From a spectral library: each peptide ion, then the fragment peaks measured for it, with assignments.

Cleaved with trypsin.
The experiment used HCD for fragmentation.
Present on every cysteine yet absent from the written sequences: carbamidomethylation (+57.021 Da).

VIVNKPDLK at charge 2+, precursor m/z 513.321
m/z 147.113 intensité 0.209 (y1+); m/z 173.128 intensité 0.262; m/z 175.118 intensité 0.038; m/z 185.165 intensité 1.000 (a2+); m/z 201.123 intensité 0.035
m/z 213.085 intensité 0.052 (int PD); m/z 213.159 intensité 0.391 (b2+); m/z 224.102 intensité 0.044; m/z 226.118 intensité 0.161; m/z 243.145 intensité 0.102 (int NK)
m/z 249.159 intensité 0.114; m/z 260.196 intensité 0.489 (y2+); m/z 326.172 intensité 0.043 (int PDL); m/z 379.709 intensité 0.167; m/z 407.249 intensité 0.037 (y7++)
m/z 407.747 intensité 0.041; m/z 428.237 intensité 0.730; m/z 454.267 intensité 0.110 (y4-H2O+); m/z 455.219 intensité 0.038; m/z 463.786 intensité 0.036 (y8++)
m/z 464.289 intensité 0.051; m/z 472.275 intensité 0.690 (y4+); m/z 535.288 intensité 0.051; m/z 554.295 intensité 0.120; m/z 560.317 intensité 0.202
m/z 600.373 intensité 0.142 (y5+); m/z 601.368 intensité 0.037; m/z 661.363 intensité 0.224; m/z 667.377 intensité 0.129; m/z 714.409 intensité 0.347 (y6+)
m/z 725.385 intensité 0.039; m/z 740.408 intensité 0.098; m/z 748.401 intensité 0.038; m/z 758.413 intensité 0.950; m/z 767.448 intensité 0.047
m/z 795.481 intensité 0.035 (y7-H2O+); m/z 813.481 intensité 0.958 (y7+); m/z 825.343 intensité 0.106; m/z 926.567 intensité 0.051 (y8+); m/z 927.570 intensité 0.088
Confidence: very high

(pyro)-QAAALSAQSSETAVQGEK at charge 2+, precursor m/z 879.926
m/z 140.387 intensité 0.047; m/z 150.717 intensité 0.043; m/z 180.012 intensité 0.044; m/z 219.115 intensité 0.062; m/z 247.110 intensité 0.111
m/z 254.113 intensité 0.238 (b3+); m/z 254.152 intensité 0.057; m/z 297.155 intensité 0.355 (a4+); m/z 325.150 intensité 1.000 (b4+); m/z 333.177 intensité 0.140 (y3+)
m/z 342.185 intensité 0.062; m/z 360.195 intensité 0.240; m/z 438.238 intensité 0.376 (b5+); m/z 444.210 intensité 0.112 (y4-NH3+); m/z 461.235 intensité 0.111 (y4+)
m/z 507.259 intensité 0.070 (b6-H2O+); m/z 560.309 intensité 0.125 (y5+); m/z 596.269 intensité 0.074; m/z 615.447 intensité 0.066; m/z 639.260 intensité 0.080
m/z 655.893 intensité 0.085; m/z 658.321 intensité 0.082; m/z 672.338 intensité 0.118; m/z 800.977 intensité 0.074; m/z 948.463 intensité 0.119 (y9+)
m/z 1035.500 intensité 0.409 (y10+); m/z 1220.581 intensité 0.091; m/z 1234.589 intensité 0.282 (y12+); m/z 1321.637 intensité 0.531 (y13+); m/z 1356.961 intensité 0.082
Confidence: very high

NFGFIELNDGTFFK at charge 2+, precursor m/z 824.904
m/z 147.113 intensité 0.079 (y1+); m/z 175.087 intensité 0.092; m/z 205.097 intensité 0.085 (int FG); m/z 217.097 intensité 0.158; m/z 233.165 intensité 0.055
m/z 234.123 intensité 0.849 (a2+); m/z 243.133 intensité 0.066 (int IE); m/z 245.092 intensité 0.194 (b2-NH3+); m/z 260.103 intensité 0.118; m/z 262.118 intensité 1.000 (b2+)
m/z 294.181 intensité 0.157 (y2+); m/z 302.114 intensité 0.125 (b3-NH3+); m/z 318.181 intensité 0.051 (int GFI); m/z 319.140 intensité 0.815 (b3+); m/z 334.155 intensité 0.056
m/z 352.163 intensité 0.074 (int FGF); m/z 370.137 intensité 0.046; m/z 390.202 intensité 0.042 (int FIE); m/z 421.185 intensité 0.086; m/z 438.213 intensité 0.164 (a4+)
m/z 441.250 intensité 0.173 (y3+); m/z 447.226 intensité 0.048 (int GFIE); m/z 449.185 intensité 0.047 (b4-NH3+); m/z 466.208 intensité 0.156 (b4+); m/z 534.270 intensité 0.043
m/z 542.297 intensité 0.083 (y4+); m/z 599.319 intensité 0.379 (y5+); m/z 714.345 intensité 0.174 (y6+); m/z 811.366 intensité 0.051 (y7-NH3+); m/z 828.387 intensité 0.353 (y7+)
m/z 941.470 intensité 0.377 (y8+); m/z 1052.503 intensité 0.129 (y9-H2O+); m/z 1070.516 intensité 0.565 (y9+); m/z 1165.588 intensité 0.042 (y10-H2O+); m/z 1166.590 intensité 0.051 (y10-H2O+ M+1)
m/z 1183.598 intensité 0.489 (y10+); m/z 1185.619 intensité 0.063; m/z 1330.659 intensité 0.153 (y11+); m/z 1370.675 intensité 0.056; m/z 1387.690 intensité 0.429 (y12+)
Confidence: very high

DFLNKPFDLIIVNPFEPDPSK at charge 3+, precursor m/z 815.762
m/z 185.165 intensité 0.077; m/z 217.133 intensité 0.131 (int PF-CO); m/z 234.145 intensité 0.095 (y2+); m/z 235.107 intensité 0.209 (a2+); m/z 243.145 intensité 0.099 (int NK)
m/z 245.129 intensité 0.125 (int PF); m/z 263.102 intensité 0.188 (b2+); m/z 313.186 intensité 0.085 (y3-H2O+); m/z 331.197 intensité 0.762 (y3+); m/z 360.154 intensité 0.126 (int PFD)
m/z 374.171 intensité 0.178 (int PFE); m/z 376.185 intensité 0.085 (b3+); m/z 458.724 intensité 0.172 (y8++); m/z 473.238 intensité 0.122 (int PFDL); m/z 489.240 intensité 0.128 (b8++)
m/z 543.277 intensité 0.761 (y5+); m/z 545.782 intensité 0.140 (b9++); m/z 586.244 intensité 0.174; m/z 586.336 intensité 0.103; m/z 601.336 intensité 0.099
m/z 602.325 intensité 0.100 (b10++); m/z 618.328 intensité 0.089 (b5+); m/z 654.309 intensité 0.137 (y6-H2O+); m/z 672.316 intensité 0.102 (y6+); m/z 714.416 intensité 0.133
m/z 715.377 intensité 0.197 (b6+); m/z 819.385 intensité 0.146 (y7+); m/z 828.461 intensité 0.212; m/z 916.440 intensité 1.000 (y8+); m/z 941.544 intensité 0.096
m/z 977.471 intensité 0.360 (b8+); m/z 1013.460 intensité 0.092 (y9-NH3+); m/z 1030.484 intensité 0.405 (y9+); m/z 1041.449 intensité 0.130; m/z 1073.539 intensité 0.099 (b9-NH3+)
m/z 1090.556 intensité 0.662 (b9+); m/z 1129.552 intensité 0.297 (y10+); m/z 1203.640 intensité 0.515 (b10+); m/z 1242.637 intensité 0.121 (y11+); m/z 1316.726 intensité 0.120 (b11+)
Confidence: very high

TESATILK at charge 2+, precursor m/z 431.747
m/z 140.071 intensité 0.302; m/z 147.113 intensité 0.297 (y1+); m/z 159.077 intensité 0.117 (int SA); m/z 159.113 intensité 0.162; m/z 168.066 intensité 0.233
m/z 175.119 intensité 0.063; m/z 185.092 intensité 0.192; m/z 203.103 intensité 1.000 (a2+); m/z 208.953 intensité 0.081; m/z 210.950 intensité 0.067
m/z 218.150 intensité 0.108; m/z 231.097 intensité 0.362 (b2+); m/z 242.114 intensité 0.204 (int SAT-H2O); m/z 249.098 intensité 0.092; m/z 260.124 intensité 0.274 (int SAT)
m/z 260.197 intensité 0.343 (y2+); m/z 267.109 intensité 0.077; m/z 289.188 intensité 0.071; m/z 322.189 intensité 0.078; m/z 327.203 intensité 0.061
m/z 345.214 intensité 0.068; m/z 353.146 intensité 0.074; m/z 355.197 intensité 0.313; m/z 360.225 intensité 0.161; m/z 361.663 intensité 0.081
m/z 373.209 intensité 0.206 (int SATI); m/z 373.279 intensité 0.085 (y3+); m/z 409.222 intensité 0.076; m/z 459.294 intensité 0.096; m/z 474.328 intensité 0.122 (y4+)
m/z 530.330 intensité 0.074; m/z 545.365 intensité 0.096 (y5+); m/z 585.265 intensité 0.090; m/z 603.308 intensité 0.089; m/z 614.389 intensité 0.069 (y6-H2O+)
m/z 632.397 intensité 0.814 (y6+); m/z 722.324 intensité 0.069; m/z 743.428 intensité 0.084 (y7-H2O+); m/z 761.446 intensité 0.121 (y7+); m/z 835.403 intensité 0.079
Confidence: very high